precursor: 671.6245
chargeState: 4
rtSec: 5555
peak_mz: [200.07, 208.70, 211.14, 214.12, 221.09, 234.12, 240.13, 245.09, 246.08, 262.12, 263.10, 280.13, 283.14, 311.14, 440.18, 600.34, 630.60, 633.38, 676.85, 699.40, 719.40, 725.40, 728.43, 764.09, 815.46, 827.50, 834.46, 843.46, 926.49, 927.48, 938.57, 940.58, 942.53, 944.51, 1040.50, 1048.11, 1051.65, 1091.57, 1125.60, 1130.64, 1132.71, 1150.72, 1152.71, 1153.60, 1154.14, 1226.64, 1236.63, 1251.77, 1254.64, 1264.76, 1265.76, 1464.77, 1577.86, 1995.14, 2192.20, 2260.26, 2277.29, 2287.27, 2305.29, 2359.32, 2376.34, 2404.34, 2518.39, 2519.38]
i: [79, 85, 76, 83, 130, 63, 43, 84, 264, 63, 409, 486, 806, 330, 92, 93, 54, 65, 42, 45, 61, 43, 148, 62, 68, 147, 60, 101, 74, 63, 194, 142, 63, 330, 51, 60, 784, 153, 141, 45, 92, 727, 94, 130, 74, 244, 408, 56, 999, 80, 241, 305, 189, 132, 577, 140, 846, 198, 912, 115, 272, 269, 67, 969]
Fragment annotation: 280.13: y(2)+ +NF; 311.14: b(2)+ +YF; 440.18: b(3)+ +E; 1040.50: b(8)+; 1254.64: b(10)+ +LT; 1464.77: b(12)+ +PL; 1577.86: b(13)+ +I; 2192.20: b(19)+; 2305.29: b(20)+ +L; 2404.34: b(21)+ +V; 2518.39: b(22)+ +N; 262.12: y(2)-H2O+; 263.10: y(2)-NH3+; 942.53: y(17)-NH3++; 1236.63: b(10)-H2O+; 2287.27: b(20)-H2O+; 283.14: a(2)+; 1226.64: a(10)+; 2277.29: a(20)+; 211.14: PL internal; 214.12: VN internal
Best match: YFEKSKEQLTPLIKKAGTELVNF - 99%
Modified residues: none | Molecular formula: C125H199N29O36 | Calculated mass: 2682.4633 Da | Backbone bonds with an ion: 10 of 22 | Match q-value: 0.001 | Protein: Apolipoprotein A-II (APOA2, P02652) | Organism: Homo sapiens | Residues the ladder does not order: Y1-F2, K4-Q8, L9-T10, P11-L12, K14-E19

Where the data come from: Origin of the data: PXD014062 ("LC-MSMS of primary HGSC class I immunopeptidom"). The sample was sourced from Homo sapiens. Sample details: material: ovarian tumor tissue; clinical group: high-grade serous ovarian carcinoma; extract: MHC class I immunoprecipitated peptides (W6/32). No protease digestion was performed before the peptides were measured. Note that the instrument was Q Exactive HF.